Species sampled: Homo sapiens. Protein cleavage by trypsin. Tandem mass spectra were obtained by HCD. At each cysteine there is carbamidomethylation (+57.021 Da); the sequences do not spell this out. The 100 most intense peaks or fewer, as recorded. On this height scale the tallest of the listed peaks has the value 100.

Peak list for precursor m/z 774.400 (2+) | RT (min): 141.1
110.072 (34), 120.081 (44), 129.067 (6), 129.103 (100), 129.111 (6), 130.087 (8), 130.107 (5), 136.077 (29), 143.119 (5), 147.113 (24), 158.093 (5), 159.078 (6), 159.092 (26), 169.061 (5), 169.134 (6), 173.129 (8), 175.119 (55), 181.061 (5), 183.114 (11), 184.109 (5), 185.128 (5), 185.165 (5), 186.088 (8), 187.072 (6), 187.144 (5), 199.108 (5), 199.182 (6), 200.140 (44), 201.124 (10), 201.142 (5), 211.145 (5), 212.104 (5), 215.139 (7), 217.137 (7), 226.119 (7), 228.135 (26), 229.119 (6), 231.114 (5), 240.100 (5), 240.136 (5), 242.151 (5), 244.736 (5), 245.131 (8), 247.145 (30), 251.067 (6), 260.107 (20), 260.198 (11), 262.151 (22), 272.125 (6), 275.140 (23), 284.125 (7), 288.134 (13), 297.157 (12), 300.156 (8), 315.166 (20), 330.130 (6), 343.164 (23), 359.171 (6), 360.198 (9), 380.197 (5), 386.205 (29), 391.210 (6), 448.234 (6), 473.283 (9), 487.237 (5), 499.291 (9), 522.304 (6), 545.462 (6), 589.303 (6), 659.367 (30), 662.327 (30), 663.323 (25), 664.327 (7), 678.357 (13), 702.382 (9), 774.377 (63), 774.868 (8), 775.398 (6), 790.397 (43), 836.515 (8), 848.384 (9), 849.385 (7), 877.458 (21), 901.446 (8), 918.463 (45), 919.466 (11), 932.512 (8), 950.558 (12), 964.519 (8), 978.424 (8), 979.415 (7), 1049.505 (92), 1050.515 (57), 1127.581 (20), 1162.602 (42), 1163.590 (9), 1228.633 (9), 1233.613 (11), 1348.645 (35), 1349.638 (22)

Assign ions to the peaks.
{"175.12": "y1 +R", "360.20": "y3 +NA", "473.28": "y4 +L", "659.37": "y5 +W", "790.40": "y6 +M", "918.46": "y7 +Q", "1049.51": "y8 +M", "1162.60": "y9 +I", "1233.61": "y10 +A", "1348.65": "y11 +D", "200.14": "b2 +AK", "315.17": "b3 +D", "386.21": "b4 +A", "499.29": "b5 +I", "158.09": "y1-NH3", "901.45": "y7-NH3", "183.11": "b2-NH3", "297.16": "b3-H2O", "300.16": "internal DAI", "159.09": "immonium W", "201.14": "b2 iso1", "919.47": "y7 iso1", "1050.52": "y8 iso1", "1349.64": "y11 iso1"}

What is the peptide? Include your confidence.
#1 AKDAIMQMWLNAR, almost certain, 99%

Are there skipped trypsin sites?
Cleavage did not occur after K2; the total is 1.